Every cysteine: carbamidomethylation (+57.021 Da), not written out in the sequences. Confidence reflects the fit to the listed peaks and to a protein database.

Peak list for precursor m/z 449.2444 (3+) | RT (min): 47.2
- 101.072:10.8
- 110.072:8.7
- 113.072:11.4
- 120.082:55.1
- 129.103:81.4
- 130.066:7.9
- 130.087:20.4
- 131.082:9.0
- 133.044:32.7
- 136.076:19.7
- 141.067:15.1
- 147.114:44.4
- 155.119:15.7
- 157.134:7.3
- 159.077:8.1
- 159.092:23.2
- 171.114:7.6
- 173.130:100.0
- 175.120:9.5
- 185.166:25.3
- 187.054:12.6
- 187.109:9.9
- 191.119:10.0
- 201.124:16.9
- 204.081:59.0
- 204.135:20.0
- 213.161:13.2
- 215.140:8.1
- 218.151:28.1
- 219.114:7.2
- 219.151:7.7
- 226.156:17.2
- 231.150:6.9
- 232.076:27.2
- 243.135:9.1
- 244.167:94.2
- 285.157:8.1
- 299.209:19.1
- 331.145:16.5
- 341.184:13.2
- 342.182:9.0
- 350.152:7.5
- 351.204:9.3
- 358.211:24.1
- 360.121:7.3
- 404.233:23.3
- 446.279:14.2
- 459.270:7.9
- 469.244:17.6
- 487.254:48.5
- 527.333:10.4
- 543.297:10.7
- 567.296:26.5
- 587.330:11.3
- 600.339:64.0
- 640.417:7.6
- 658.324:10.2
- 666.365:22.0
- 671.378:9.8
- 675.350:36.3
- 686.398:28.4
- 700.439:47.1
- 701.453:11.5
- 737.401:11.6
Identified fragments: 120.082 = immonium F; 129.103 = y1-H2O; 130.087 = y1-NH3; 147.114 = y1; 226.156 = y2-H2O; 244.167 = y2; 299.209 = b3; 341.184 = y3-NH3; 358.211 = y3; 446.279 = b4; 469.244 = y4-H2O; 487.254 = y4; 543.297 = b5-NH3; 600.339 = y5; 658.324 = b6-NH3; 671.378 = y6; 675.350 = b6
Rank 1: KVAFNDALENPK (confident)
Elemental formula: C60H96N16O19
Matched intensity: 42%
Species: Candida albicans
Order not fixed by the main ion series: K1-A3, N5-D6

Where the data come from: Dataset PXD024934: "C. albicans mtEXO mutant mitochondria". The origin of the sample is Candida albicans. Sample conditions: material: isolated mitochondria; extract: FASP trypsin digest. Cleaved with trypsin. Mass spectrometer LTQ Orbitrap Elite, fragmentation HCD.